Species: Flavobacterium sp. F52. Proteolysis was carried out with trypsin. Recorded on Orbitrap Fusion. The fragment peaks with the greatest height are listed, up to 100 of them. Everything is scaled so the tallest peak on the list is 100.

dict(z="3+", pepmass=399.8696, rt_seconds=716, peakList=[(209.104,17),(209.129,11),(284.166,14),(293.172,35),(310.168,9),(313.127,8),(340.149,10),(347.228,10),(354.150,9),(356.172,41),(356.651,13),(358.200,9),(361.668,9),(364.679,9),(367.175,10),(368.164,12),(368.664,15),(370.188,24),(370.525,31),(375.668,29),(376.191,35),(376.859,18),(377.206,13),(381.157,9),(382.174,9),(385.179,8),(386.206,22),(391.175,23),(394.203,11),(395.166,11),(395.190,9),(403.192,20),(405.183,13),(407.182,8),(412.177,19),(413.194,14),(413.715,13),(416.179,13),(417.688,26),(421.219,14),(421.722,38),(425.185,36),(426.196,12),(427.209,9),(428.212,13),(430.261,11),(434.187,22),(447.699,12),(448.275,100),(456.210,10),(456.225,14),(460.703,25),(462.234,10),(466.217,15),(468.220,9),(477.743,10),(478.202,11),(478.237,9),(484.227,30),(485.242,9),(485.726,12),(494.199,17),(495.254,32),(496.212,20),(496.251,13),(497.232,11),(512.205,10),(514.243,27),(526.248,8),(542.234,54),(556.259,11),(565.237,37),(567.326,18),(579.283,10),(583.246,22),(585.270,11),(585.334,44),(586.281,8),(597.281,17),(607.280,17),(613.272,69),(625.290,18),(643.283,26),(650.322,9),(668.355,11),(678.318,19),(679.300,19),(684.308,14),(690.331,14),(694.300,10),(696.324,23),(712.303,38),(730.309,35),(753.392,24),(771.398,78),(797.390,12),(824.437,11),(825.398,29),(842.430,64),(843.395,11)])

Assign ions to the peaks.
ion	m/z
y4	448.275
y7	771.398
b6	613.272
y8	842.430
y5	585.334
b3	356.172
y8(2+)	421.722
y10(3+)	376.191
y5(2+)	293.172
y9(2+)	495.254
b5	484.227
y8-NH3	825.398
b7(2+)	375.668
b9-H2O(2+)	460.703
y7-H2O	753.392
y7(2+)	386.206
y5-H2O	567.326
b2	209.104
b5-H2O	466.217
y5-H2O(2+)	284.166
HFAG internal	413.194
b8(2+)	426.196
y4-H2O	430.261
AGEH internal	395.166
y8-H2O	824.437
y3	347.228
b4	427.209
b10(2+)	526.248

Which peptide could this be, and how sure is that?
AHFAGEHTSLK (99%)